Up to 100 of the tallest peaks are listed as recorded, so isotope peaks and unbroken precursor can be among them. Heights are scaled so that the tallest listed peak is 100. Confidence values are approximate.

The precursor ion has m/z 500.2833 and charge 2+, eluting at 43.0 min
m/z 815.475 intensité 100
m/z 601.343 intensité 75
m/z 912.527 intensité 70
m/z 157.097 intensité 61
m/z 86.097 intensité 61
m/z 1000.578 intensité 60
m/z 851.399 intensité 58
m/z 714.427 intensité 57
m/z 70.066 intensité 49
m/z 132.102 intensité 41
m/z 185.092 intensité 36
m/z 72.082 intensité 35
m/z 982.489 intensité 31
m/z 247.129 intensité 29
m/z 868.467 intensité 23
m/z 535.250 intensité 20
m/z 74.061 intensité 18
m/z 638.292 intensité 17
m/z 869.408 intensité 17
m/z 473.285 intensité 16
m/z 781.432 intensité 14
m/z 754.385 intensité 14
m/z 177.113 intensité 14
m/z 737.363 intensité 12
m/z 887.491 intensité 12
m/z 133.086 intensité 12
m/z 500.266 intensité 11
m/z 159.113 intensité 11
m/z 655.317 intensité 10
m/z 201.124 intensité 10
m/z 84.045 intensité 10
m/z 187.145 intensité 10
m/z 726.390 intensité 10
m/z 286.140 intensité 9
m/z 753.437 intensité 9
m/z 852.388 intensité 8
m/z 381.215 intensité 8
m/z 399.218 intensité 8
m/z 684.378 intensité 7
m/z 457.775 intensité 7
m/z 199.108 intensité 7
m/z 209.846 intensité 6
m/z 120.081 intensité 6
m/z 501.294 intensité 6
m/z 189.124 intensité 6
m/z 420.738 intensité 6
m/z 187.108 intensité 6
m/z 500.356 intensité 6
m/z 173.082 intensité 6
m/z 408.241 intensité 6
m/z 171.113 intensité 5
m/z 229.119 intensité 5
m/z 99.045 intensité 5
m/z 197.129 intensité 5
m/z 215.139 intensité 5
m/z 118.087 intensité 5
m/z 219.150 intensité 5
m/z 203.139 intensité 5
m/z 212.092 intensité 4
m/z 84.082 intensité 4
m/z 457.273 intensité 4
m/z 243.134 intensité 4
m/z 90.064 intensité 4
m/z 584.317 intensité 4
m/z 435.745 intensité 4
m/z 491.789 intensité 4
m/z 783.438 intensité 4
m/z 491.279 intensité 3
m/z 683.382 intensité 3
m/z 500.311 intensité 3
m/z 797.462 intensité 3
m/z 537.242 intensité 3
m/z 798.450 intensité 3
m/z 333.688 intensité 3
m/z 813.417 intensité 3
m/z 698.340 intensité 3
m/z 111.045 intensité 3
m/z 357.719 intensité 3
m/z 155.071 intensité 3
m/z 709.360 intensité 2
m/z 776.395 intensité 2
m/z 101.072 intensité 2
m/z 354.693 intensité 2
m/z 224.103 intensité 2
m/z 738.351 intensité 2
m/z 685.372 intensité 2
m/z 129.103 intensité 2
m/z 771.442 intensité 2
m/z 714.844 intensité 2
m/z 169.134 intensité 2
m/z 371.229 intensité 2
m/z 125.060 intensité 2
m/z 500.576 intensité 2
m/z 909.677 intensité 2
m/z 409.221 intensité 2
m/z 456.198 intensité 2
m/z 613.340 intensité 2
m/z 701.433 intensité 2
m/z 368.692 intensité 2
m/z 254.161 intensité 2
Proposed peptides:
- SPTLQRNAL - 0.99
Modified residues: none; Calculated monoisotopic mass: 998.5509 Da; Backbone bonds with an ion: 8 of 8; Protein match: Ubiquitin carboxyl-terminal hydrolase 14 (USP14, P54578); Residues: 302-310; Organism: Homo sapiens; Neutral mass: 998.552 Da; Stretches of unproven order: none
Peak identities: 70.066 -> imm P; 74.061 -> imm T; 84.045 -> imm Q-NH3; 86.097 -> imm L/I; 101.072 -> imm Q; 132.102 -> y1; 157.097 -> a2; 171.113 -> int. PT-CO; 185.092 -> b2; 187.145 -> int. TL-CO; 197.129 -> int. TL-H2O; 199.108 -> int. PT; 203.139 -> y2; 215.139 -> int. TL; 286.140 -> b3; 357.719 -> y6++; 381.215 -> b4-H2O; 408.241 -> y7++; 473.285 -> y4; 491.279 -> precursor-H2O++; 584.317 -> y5-NH3; 601.343 -> y5; 683.382 -> b6; 714.427 -> y6; 797.462 -> y7-H2O; 798.450 -> y7-NH3; 815.475 -> y7; 868.467 -> b8; 912.527 -> y8

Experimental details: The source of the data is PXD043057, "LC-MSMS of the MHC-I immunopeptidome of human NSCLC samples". Source species: Homo sapiens. Conditions of this sample: material: lung tumor tissue; clinical group: non-small cell lung carcinoma; extract: MHC class I immunoprecipitation (W6/32), eluted peptides. These peptides were analyzed without prior protease digestion. Data were collected on orbitrap.